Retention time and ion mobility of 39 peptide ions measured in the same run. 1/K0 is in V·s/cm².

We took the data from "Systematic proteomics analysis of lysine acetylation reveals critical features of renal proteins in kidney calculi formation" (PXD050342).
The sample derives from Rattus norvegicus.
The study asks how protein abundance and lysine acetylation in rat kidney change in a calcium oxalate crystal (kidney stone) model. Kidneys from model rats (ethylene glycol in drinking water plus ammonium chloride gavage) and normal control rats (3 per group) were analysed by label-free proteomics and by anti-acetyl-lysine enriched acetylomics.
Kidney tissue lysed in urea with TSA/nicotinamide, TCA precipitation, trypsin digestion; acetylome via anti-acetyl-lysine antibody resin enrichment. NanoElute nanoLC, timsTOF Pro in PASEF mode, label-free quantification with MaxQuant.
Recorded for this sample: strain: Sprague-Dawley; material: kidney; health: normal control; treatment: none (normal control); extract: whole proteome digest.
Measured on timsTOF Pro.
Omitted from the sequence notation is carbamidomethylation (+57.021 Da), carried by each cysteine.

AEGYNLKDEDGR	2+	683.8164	11.0	0.975
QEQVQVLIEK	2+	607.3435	35.3	0.970
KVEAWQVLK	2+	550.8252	33.5	0.898
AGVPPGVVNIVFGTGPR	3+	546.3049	78.0	0.852
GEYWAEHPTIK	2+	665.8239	29.0	0.997
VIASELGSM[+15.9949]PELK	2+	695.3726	46.7	1.031
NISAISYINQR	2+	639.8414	42.7	0.956
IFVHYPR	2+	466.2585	24.3	0.873
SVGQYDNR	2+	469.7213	8.1	0.835
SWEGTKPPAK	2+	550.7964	9.5	0.927
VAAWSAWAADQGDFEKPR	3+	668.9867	55.7	0.935
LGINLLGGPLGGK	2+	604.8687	73.1	0.946
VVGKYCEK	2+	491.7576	6.5	0.869
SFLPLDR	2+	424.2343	47.1	0.804
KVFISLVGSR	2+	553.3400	40.3	0.908
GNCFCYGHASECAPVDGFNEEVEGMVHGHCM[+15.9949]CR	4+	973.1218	54.4	1.121
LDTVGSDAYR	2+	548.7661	17.7	0.897
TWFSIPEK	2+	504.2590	56.0	0.830
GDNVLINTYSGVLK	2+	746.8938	61.9	1.040
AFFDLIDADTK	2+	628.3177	73.3	0.947
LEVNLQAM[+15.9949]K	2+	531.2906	27.6	0.903
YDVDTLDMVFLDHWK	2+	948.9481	79.8	1.259
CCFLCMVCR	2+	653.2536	54.8	0.969
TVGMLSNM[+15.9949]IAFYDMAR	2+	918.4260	80.5	1.170
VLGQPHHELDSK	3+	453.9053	8.4	0.821
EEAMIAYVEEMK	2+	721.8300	64.3	1.041
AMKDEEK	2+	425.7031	4.2	0.798
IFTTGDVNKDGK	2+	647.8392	14.3	0.995
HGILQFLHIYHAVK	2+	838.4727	54.1	1.176
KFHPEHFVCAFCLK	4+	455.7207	44.1	0.842
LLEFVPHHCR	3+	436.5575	27.3	0.770
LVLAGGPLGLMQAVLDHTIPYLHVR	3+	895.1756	87.8	1.133
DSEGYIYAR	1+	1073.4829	23.4	1.371
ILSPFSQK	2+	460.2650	36.9	0.825
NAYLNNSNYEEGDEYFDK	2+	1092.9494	44.1	1.225
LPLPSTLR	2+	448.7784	45.5	0.821
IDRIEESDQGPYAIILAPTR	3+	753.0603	63.6	0.911
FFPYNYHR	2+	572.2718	31.8	0.935
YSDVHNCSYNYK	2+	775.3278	10.8	1.026